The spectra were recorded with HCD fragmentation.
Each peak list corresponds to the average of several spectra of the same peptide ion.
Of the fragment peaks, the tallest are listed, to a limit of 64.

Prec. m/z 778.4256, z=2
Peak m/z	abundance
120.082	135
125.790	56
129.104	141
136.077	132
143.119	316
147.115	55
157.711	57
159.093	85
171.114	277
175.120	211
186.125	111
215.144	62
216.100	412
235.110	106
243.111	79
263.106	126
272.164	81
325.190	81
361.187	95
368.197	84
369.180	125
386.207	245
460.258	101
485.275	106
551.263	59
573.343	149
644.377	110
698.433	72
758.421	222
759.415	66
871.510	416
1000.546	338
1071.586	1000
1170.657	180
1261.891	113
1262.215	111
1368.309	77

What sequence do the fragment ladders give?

The neutral mass calculated from the precursor m/z 778.4256 and charge 2+ is 1554.837 Da.

y ladder, starting at 19.018 for water plus a proton, read from the C-terminus:
y1 175.120: +156.102 = R
y? 361.187: +186.067 = a mass that would fit W, or A + D, or E + G
y? 460.258: +99.071 = V
y? 573.343: +113.085 = L/I
y? 644.377: +71.034 = A
y? 758.421: +114.044 = N
y? 871.510: +113.089 = L/I
y? 1000.546: +129.036 = E
y? 1071.586: +71.040 = A
y? 1170.657: +99.071 = V
Mass difference, last y ion to MH+: 385.19 = an open gap

b-ion series, N-terminus onward, starting at 1.007 (a proton):
b2 171.114: +170.107 = a mass that would fit A + V, or G + L/I
b3 272.164: +101.050 = T
b4 386.207: +114.043 = N
b5 485.275: +99.068 = V

Putting the steps together: {170.107}TNVAELNALV{186.067}R. This is not a full sequence. Any L could be I.

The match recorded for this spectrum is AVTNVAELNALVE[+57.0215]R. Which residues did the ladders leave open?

170.107: AV, 170.106 by calculation
186.067: E[+57.0215], 186.064 by calculation
The peptide's calculated mass is 1554.837 Da.

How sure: 0.99
Fragment annotation: 143.12: a2, 171.11: b2, 175.12: y1, 216.10: TN internal, 272.16: b3, 361.19: y2, 368.20: b4-H2O, 369.18: b4-NH3, 386.21: b4, 460.26: y3, 485.28: b5, 573.34: y4, 644.38: y5, 758.42: y6, 759.42: y6 isotope, 871.51: y7, 1000.55: y8, 1071.59: y9, 1170.66: y10